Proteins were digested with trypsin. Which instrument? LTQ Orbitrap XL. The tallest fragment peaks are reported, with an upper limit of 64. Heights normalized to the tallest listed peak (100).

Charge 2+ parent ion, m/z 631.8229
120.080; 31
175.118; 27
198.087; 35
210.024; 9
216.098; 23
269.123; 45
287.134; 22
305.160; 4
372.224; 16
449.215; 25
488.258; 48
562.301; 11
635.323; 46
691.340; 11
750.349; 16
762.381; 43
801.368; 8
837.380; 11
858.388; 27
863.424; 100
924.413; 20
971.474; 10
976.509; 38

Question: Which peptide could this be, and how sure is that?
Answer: AGSALTAEIGNMK
Confidence: 0.99

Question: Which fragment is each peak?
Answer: y4 449.215; y5 562.301; y6 691.340; y7 762.381; y8 863.424; y9 976.509; b3 216.098; b4 287.134; b3-H2O 198.087; b4-H2O 269.123

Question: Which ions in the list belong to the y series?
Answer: y4, y5, y6, y7, y8 and y9.